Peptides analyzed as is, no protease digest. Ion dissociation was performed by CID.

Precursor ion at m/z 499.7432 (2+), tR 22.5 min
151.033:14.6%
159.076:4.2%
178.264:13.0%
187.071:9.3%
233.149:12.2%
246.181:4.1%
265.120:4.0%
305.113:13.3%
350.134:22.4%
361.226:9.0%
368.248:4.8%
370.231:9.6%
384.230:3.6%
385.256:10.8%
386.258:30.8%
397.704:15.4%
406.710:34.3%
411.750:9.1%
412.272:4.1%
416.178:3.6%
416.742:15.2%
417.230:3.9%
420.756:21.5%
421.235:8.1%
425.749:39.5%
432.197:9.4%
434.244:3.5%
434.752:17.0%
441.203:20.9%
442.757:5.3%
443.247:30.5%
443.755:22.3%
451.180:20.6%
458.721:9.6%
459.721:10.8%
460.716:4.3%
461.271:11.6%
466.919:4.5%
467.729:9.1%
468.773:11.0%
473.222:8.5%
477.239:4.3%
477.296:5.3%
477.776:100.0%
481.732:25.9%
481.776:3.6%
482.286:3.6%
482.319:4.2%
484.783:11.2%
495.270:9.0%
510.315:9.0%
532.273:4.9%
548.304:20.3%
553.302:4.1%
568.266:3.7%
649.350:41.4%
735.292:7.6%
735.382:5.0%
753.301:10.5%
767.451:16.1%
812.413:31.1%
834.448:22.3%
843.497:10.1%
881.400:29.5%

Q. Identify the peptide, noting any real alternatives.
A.
1) DAYTSSQKV (near certain)

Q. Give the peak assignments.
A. 246.181 [y2 +KV]; 461.271 [y4 +SQ]; 548.304 [y5 +S]; 649.350 [y6 +T]; 812.413 [y7 +Y]; 406.710 [y7²⁺]; 187.071 [b2 +DA]; 350.134 [b3 +Y]; 451.180 [b4 +T]; 753.301 [b7 +SSQ]; 881.400 [b8 +K]; 441.203 [b8²⁺]; 397.704 [y7-H2O²⁺]; 735.292 [b7-H2O]; 432.197 [b8-H2O²⁺]; 159.076 [a2]

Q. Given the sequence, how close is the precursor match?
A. Error +0.2 ppm vs. calculated m/z 499.7431.

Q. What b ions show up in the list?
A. b2, b3, b4, b7 and b8.

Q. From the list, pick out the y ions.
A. y2, y4, y5, y6 and y7.

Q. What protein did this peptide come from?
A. Torsin-1A-interacting protein 2 (TOR1AIP2, Q8NFQ8), residues 317 to 325.